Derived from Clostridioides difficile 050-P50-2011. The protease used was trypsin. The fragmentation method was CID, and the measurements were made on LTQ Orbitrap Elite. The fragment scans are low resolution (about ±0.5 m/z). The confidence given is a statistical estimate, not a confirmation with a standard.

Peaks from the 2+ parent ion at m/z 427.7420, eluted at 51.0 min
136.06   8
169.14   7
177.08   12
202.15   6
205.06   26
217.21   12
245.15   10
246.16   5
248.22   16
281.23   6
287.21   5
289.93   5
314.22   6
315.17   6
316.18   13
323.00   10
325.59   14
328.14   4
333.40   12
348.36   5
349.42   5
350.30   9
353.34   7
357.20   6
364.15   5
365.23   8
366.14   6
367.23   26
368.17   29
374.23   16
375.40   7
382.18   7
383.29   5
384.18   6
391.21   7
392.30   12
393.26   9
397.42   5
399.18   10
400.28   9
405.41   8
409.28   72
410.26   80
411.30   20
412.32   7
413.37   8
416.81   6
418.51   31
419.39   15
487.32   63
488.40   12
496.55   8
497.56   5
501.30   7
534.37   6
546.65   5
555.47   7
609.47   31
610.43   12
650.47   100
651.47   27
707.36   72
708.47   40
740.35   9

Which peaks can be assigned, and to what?
y3 = 374.23, y4 = 487.32, y5 = 650.47, y6 = 707.36, b2 = 205.06, b3 = 368.17, y3-NH3 = 357.20, a2 = 177.08, precursor-H2O++ = 418.51, imm(Y) = 136.06, y4 M+1 = 488.40, y5 M+1 = 651.47, y6 M+1 = 708.47

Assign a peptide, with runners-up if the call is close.
FGYINLK - confident

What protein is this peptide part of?
Cobalt ECF transporter T component CbiQ (cbiQ, A0A9P3WW43), residues 181 to 187; it is shared, with other genes numbering 1.

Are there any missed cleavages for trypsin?
There are none.